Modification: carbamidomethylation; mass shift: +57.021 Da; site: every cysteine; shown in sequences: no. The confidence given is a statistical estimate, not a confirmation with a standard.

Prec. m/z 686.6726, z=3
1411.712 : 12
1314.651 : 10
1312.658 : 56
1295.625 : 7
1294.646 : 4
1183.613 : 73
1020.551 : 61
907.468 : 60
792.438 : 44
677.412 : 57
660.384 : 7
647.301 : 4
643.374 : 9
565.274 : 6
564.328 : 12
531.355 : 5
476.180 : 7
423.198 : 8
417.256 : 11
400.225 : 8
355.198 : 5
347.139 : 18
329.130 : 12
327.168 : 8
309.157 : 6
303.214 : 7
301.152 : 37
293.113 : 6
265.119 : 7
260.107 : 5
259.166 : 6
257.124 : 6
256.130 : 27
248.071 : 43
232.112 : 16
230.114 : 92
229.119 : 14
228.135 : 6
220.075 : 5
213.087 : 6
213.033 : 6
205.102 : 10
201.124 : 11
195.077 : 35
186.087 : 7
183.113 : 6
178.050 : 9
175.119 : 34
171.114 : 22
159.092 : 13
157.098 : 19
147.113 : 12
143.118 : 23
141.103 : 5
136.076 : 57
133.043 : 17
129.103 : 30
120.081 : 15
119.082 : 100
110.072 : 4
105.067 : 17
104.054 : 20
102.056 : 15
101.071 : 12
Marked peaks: Imm-Q (101.071); Imm-E (102.056); Imm-F (120.081); Imm-C(cam) (133.043); Imm-Y (136.076); internal AV-CO (143.118); internal AV (171.114); y1 (175.119); internal VE-CO (201.124); b2-NH3 (213.087); internal SC-CO (220.075); internal VE (229.119); b2 (230.114); internal CV-CO (232.112); internal SC (248.071); internal CV (260.107); internal EY-CO (265.119); internal EY (293.113); b3 (301.152); y2 (303.214); internal VSC-H2O (329.130); internal VSC (347.139); y3 (417.256); internal SCVE (476.180); y4 (564.328); y5-NH3 (660.384); y5 (677.412); y6 (792.438); y7 (907.468); y8 (1020.551); y9 (1183.613); y10-H2O (1294.646); y10-NH3 (1295.625); y10 (1312.658)
Top candidate: TQAVSCVEYLDDLFNKR (prob. 99%)
Molecular formula: C89H140N24O30S
Precursor error: +3.5 ppm
Bonds covered: 12 of 16
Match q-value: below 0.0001
Protein match: Sporulation and cell division repeat protein (FUT82_16895, A0A0B7GXV9)
Residues: 298-314
Measured neutral mass: 2056.996 Da
Order taken from the database: T1-Q2, V4-V7

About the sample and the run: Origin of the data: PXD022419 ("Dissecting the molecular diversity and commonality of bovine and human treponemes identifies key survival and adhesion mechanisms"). Recorded for this sample: material: cell pellet. Digestion of the proteins employed trypsin. The measurements were made on Q Exactive.